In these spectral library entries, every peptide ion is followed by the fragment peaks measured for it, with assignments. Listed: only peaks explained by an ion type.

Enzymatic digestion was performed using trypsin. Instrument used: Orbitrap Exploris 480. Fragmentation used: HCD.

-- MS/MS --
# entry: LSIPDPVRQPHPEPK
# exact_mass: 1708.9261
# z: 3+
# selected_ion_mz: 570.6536
m/z (Th) | Abundance | Ion
101.072 | 29 | Imm-Q
110.072 | 30 | Imm-H
129.103 | 111 | y1-H2O
130.087 | 24 | y1-NH3
147.114 | 39 | y1
173.130 | 75 | a2
183.114 | 36 | b2-H2O
185.093 | 27 | int. PD-CO
187.108 | 28 | y3++
201.124 | 161 | b2
213.089 | 65 | int. PD
226.157 | 68 | y2-H2O
244.167 | 273 | y2
296.200 | 93 | b3-H2O
466.252 | 115 | y12+++
470.261 | 139 | y4
583.822 | 38 | y10-H2O++
592.834 | 695 | y10++
650.346 | 76 | y11++
689.868 | 41 | y12-H2O++
690.373 | 51 | y12-H2O++ M+1
698.874 | 1000 | y12++
715.401 | 70 | int. PVRQPH
755.415 | 103 | y13++
798.930 | 186 | y14++
Certainty: 0.99

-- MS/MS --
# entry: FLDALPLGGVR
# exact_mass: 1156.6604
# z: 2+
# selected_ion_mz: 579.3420
m/z (Th) | Abundance | Ion
120.082 | 541 | Imm-F
175.120 | 75 | y1
201.126 | 75 | int. LD-CO
229.118 | 40 | int. LD
233.166 | 366 | a2
261.161 | 88 | b2
300.157 | 138 | int. LDA
376.189 | 220 | b3
388.234 | 37 | y4
413.243 | 35 | int. LDAL
447.224 | 147 | b4
581.351 | 61 | y6-NH3
598.372 | 1000 | y6
711.465 | 147 | y7
782.497 | 198 | y8
897.521 | 676 | y9
1010.617 | 65 | y10
Certainty: 0.99

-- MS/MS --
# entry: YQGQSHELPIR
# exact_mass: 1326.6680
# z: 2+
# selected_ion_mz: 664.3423
m/z (Th) | Abundance | Ion
110.072 | 205 | Imm-H
136.077 | 574 | Imm-Y
175.120 | 354 | y1
292.131 | 278 | b2
385.258 | 328 | y3
498.346 | 109 | y4
510.274 | 99 | y9-NH3++
518.785 | 419 | y9++
574.300 | 419 | y10-NH3++
582.808 | 159 | y10++
764.455 | 202 | y6
813.323 | 119 | b7-NH3
851.474 | 469 | y7
979.544 | 104 | y8
1036.560 | 1000 | y9
Certainty: 0.90

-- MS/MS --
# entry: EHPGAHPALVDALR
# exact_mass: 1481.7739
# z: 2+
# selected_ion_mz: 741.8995
m/z (Th) | Abundance | Ion
110.072 | 84 | Imm-H
175.119 | 76 | y1
249.100 | 136 | b2-H2O
267.110 | 269 | b2
359.242 | 133 | y3
363.179 | 129 | int. HPGA
608.847 | 970 | y12++
609.348 | 1000 | y12++ M+1
629.285 | 56 | b6
677.370 | 43 | y13++
732.899 | 250 | prec-H2O++
733.395 | 413 | prec-NH3++
757.453 | 55 | y7
854.516 | 428 | y8
991.570 | 110 | y9
1119.639 | 97 | y11
1216.688 | 344 | y12
Certainty: 0.99

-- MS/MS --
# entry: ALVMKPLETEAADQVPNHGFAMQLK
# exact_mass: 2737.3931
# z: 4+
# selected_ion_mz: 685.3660
m/z (Th) | Abundance | Ion
101.071 | 83 | Imm-Q
102.056 | 130 | Imm-E
104.053 | 35 | Imm-M
110.072 | 33 | Imm-H
120.081 | 45 | Imm-F
129.103 | 763 | y1-H2O
130.088 | 37 | y1-NH3
147.114 | 95 | y1
157.134 | 1000 | a2
183.150 | 56 | int. PL-CO
185.130 | 633 | b2
185.165 | 60 | int. LV-CO
187.073 | 47 | int. AD
211.145 | 54 | int. PL
213.161 | 39 | int. LV
244.094 | 137 | int. DQ
260.144 | 141 | int. MK
260.197 | 89 | y2
284.198 | 171 | b3
302.135 | 38 | int. TEA
315.131 | 124 | int. ADQ
340.188 | 93 | int. PLE
388.259 | 35 | y3
414.202 | 41 | int. ADQV
441.238 | 40 | int. PLET
466.249 | 62 | y8++
468.284 | 49 | int. KPLE
519.300 | 45 | y4
547.800 | 33 | b10-H2O++
563.284 | 73 | y10-NH3++
571.795 | 542 | y10++
590.338 | 49 | y5
621.330 | 119 | y11++
676.353 | 65 | b13-H2O++
676.846 | 110 | b13-NH3++
732.703 | 107 | y20+++
737.406 | 57 | y6
742.873 | 214 | y13++
753.475 | 40 | b7
775.400 | 139 | y21+++
778.393 | 268 | y14++
794.426 | 169 | y7
813.911 | 281 | y15++
852.108 | 93 | y23+++
869.429 | 32 | y16-H2O++
869.938 | 38 | y16-H2O++ M+1
878.443 | 67 | y16++
882.517 | 122 | b8
928.960 | 91 | y17++
931.490 | 84 | y8
965.563 | 37 | b9-H2O
983.564 | 55 | b9
993.477 | 61 | y18++
1045.528 | 42 | y9
1050.024 | 39 | y19++
1089.551 | 71 | y20-H2O++
1090.043 | 117 | y20-NH3++
1098.554 | 320 | y20++
1112.603 | 48 | b10
1125.563 | 70 | y10-NH3
1142.585 | 730 | y10
1241.655 | 51 | y11
Certainty: 0.90